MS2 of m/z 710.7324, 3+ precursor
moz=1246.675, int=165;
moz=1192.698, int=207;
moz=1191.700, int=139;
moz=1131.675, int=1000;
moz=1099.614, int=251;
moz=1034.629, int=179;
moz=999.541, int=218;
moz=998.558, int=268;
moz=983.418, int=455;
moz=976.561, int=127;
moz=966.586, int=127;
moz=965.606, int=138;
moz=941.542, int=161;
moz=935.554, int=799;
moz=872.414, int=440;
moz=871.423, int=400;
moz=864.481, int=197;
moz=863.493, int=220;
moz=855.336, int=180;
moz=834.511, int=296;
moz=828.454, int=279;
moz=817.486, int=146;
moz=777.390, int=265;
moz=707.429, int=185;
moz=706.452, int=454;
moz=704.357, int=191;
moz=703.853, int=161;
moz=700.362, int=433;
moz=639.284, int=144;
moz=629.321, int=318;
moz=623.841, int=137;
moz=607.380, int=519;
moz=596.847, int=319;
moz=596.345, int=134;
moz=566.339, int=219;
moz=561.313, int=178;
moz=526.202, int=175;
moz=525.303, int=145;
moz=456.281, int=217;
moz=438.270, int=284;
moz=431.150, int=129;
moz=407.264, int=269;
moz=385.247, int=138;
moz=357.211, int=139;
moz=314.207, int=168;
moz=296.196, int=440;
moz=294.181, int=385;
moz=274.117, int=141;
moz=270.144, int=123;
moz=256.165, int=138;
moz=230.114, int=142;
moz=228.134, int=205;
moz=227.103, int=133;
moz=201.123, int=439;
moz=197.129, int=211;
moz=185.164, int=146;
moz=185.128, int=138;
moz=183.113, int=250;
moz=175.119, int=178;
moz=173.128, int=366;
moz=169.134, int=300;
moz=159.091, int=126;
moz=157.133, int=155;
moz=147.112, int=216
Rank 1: VTIAAIDNNSPVTQVSIIFK
How sure: secure
Could also be: n/a
PTMs: none | Precursor error: +1.0 ppm | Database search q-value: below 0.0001 | From protein: Cytochrome b-c1 complex subunit 2, mitochondrial (100124277, A0A7M6UFT2) | Species: Nasonia vitripennis | Observed mass: 2129.175 Da
Peak annotations: 1131.675: y_10; 935.554: y_8; 607.380: y_5; 706.452: y_6; 296.196: b_3-H2O; 201.123: b_2; 294.181: y_2; 173.128: a_2; 169.134: internal PV-CO; 834.511: y_7; 438.270: b_5-H2O; 407.264: y_3; 183.113: b_2-H2O; 566.339: y_10^2; 456.281: b_5; 147.112: y_1; 197.129: internal PV; 228.134: internal QV; 1034.629: y_9; 314.207: b_3; 157.133: internal IA-CO; 817.486: y_7-NH3; 525.303: internal PVTQV; 230.114: internal TQ; 357.211: internal TIAA; 385.247: b_4; 256.165: internal IAA; 185.128: internal IA; 431.150: internal DNNS

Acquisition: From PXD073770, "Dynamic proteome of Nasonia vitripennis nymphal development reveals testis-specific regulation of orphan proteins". The specimen is from Nasonia vitripennis. The sample was digested using trypsin. For these measurements the instrument was Q Exactive HF.